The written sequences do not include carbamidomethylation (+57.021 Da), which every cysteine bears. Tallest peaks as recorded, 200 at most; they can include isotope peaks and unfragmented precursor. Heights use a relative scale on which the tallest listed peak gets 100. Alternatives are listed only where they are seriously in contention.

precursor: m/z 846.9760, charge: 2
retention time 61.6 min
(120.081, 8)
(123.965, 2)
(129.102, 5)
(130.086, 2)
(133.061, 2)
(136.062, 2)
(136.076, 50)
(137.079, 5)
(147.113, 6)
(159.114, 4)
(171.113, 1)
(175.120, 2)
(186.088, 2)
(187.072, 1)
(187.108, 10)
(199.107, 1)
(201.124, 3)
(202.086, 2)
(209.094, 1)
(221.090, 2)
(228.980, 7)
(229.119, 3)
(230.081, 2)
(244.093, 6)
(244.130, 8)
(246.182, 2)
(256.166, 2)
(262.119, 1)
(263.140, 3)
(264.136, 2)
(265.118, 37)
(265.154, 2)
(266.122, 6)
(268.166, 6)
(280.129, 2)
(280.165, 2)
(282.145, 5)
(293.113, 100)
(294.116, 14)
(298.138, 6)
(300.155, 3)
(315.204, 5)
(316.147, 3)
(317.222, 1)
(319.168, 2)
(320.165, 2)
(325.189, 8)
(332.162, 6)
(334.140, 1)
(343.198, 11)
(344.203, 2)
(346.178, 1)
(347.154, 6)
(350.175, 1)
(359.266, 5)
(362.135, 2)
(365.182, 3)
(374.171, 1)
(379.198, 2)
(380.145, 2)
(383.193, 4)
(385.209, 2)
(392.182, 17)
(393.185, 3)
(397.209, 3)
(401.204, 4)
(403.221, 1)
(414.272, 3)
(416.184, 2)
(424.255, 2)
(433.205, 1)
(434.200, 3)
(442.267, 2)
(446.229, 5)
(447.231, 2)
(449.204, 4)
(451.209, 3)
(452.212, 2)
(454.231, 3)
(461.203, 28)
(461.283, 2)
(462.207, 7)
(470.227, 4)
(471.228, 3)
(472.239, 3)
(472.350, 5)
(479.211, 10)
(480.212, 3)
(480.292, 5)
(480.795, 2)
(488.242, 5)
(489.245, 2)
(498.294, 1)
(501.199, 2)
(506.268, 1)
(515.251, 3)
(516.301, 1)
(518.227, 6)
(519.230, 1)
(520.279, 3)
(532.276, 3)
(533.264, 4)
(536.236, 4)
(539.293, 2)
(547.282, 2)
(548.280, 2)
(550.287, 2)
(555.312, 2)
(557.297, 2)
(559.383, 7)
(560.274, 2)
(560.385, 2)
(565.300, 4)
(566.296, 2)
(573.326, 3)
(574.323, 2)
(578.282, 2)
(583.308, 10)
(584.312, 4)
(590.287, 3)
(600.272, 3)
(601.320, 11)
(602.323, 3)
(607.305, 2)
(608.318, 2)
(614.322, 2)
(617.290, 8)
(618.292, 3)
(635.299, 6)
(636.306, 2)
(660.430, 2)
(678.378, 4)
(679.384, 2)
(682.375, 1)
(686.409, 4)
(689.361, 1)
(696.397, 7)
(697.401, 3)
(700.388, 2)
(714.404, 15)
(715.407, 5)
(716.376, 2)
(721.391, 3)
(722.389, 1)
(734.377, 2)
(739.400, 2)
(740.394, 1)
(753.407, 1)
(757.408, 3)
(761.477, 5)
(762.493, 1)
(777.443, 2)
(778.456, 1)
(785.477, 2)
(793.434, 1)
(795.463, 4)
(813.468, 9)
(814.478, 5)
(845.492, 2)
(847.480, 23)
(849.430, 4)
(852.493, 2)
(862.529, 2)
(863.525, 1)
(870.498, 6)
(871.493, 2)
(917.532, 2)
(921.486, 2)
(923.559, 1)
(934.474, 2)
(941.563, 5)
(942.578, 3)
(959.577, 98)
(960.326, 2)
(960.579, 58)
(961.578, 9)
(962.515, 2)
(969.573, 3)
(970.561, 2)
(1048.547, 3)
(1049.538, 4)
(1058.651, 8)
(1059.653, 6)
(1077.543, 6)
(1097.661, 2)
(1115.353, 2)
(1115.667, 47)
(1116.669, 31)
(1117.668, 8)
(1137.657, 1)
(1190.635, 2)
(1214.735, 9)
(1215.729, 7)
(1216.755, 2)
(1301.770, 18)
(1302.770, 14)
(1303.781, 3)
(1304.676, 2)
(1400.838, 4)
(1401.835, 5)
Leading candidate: YEVSVGVPTTTSLLVK (prob. 99%)
Modifications: none; Backbone bonds with an ion: 14 of 15; Measured neutral mass: 1691.937 Da; Residues the ladder does not order: Y1-E2
Annotated peaks: y1 at 147.113 | y2 at 246.182 | y3 at 359.266 | y4 at 472.350 | y5 at 559.383 | y6 at 660.430 | y7 at 761.477 | y8 at 862.529 | y9 at 959.577 | y9 2+ at 480.292 | y10 at 1058.651 | y11 at 1115.667 | y12 at 1214.735 | y13 at 1301.770 | y14 at 1400.838 | b2 at 293.113 | b3 at 392.182 | b4 at 479.211 | b5 at 578.282 | b6 at 635.299 | b7 at 734.377 | y1-H2O at 129.102 | y1-NH3 at 130.086 | y9-H2O at 941.563 | y11-H2O at 1097.661 | b3-H2O at 374.171 | b4-H2O at 461.203 | b5-H2O at 560.274 | b6-H2O at 617.290 | a2 at 265.118 | a5 at 550.287 | a6 at 607.305 | int VS-CO at 159.114 | int PT-CO at 171.113 | int VS at 187.108 | int PT at 199.107 | int SL at 201.124 | int EV at 229.119 | int SVG at 244.130 | int VGV at 256.166 | int PTT-H2O at 282.145 | int PTT at 300.155 | int VSVG at 343.198 | int PTTT at 401.204 | int TTSL at 403.221 | int PTTTSL at 601.320 | imm Y at 136.076 | imm Y iso1 at 137.079 | a2 iso1 at 266.122 | b2 iso1 at 294.116 | int VSVG iso1 at 344.203 | b3 iso1 at 393.185 | b4-H2O iso1 at 462.207 | b4 iso1 at 480.212 | y9 2+ iso1 at 480.795 | y5 iso1 at 560.385 | int PTTTSL iso1 at 602.323 | b6-H2O iso1 at 618.292 | b6 iso1 at 636.306 | y8 iso1 at 863.525 | y9 iso1 at 960.579 | y9 iso2 at 961.578 | y10 iso1 at 1059.653 | y11 iso1 at 1116.669 | y11 iso2 at 1117.668 | y12 iso1 at 1215.729 | y13 iso1 at 1302.770 | y13 iso2 at 1303.781 | y14 iso1 at 1401.835

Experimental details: Conditions of this sample: organism: Metallosphaera javensis and Candidatus Micrarchaeota ARM-1; material: whole cells; treatment: co-culture with symbiont ARM-1. Proteolytic enzyme: trypsin. Fragmentation was carried out by HCD, with Orbitrap Exploris 480 as the instrument.